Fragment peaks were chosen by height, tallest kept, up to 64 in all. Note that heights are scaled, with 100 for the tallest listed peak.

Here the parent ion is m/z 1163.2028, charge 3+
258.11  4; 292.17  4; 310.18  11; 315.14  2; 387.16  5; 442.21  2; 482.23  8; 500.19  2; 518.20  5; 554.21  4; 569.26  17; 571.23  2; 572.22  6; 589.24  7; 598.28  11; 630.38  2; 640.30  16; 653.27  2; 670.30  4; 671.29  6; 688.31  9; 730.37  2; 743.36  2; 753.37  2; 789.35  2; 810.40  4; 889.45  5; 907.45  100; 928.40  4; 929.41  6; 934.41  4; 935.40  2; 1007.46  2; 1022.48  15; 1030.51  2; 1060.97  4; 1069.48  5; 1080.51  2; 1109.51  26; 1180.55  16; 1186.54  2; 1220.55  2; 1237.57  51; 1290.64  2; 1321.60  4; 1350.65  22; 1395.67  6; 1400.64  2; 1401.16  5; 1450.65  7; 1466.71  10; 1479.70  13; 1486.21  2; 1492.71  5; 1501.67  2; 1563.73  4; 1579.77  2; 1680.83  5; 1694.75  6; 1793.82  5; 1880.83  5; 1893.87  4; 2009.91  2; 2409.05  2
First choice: SQGNMAVTYKPLSDSDWQELGASDPGLASGDYK (0.99)
PTMs: none; Monoisotopic mass: 3486.5885 Da; Intensity explained: 80%; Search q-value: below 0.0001; Organism: Escherichia coli; Neutral mass: 3486.587 Da; Order not fixed by the main ion series: S1-N4, Y9-K10, P11-L12, S13-D14, S15-D16, G30-D31, Y32-K33
Explained peaks: {"int(QE)": 258.11, "y2-H2O+": 292.17, "y2+": 310.18, "int(WQ)": 315.14, "b4+": 387.16, "y4+": 482.23, "b5-H2O+": 500.19, "b5+": 518.20, "y5+": 569.26, "b6-H2O+": 571.23, "b6-NH3+": 572.22, "b6+": 589.24, "y6+": 640.30, "b7-H2O+": 670.30, "b7-NH3+": 671.29, "b7+": 688.31, "y7+": 753.37, "b8+": 789.35, "y8+": 810.40, "y9-H2O+": 889.45, "y9+": 907.45, "b9-H2O+": 934.41, "b9-NH3+": 935.40, "y10+": 1022.48, "b19-NH3++": 1060.97, "b19++": 1069.48, "b10+": 1080.51, "y11+": 1109.51, "y12+": 1180.55, "y13-NH3+": 1220.55, "y13+": 1237.57, "b12+": 1290.64, "y14+": 1350.65, "y26++": 1400.64, "y15+": 1479.70, "b14+": 1492.71, "b16+": 1694.75, "y17+": 1793.82, "b17+": 1880.83}

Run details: Organisms in this study: Escherichia coli and Bacillus subtilis subsp. subtilis 6051-HGW. Sample details: strain: K12; material: cells; medium: M9 minimal medium with glucose; treatment: glucose-2-13C labeling; dose: 0% 13C2 glucose (natural abundance). The protein sample was treated with trypsin for digestion. Measured on Q Exactive Plus (HCD).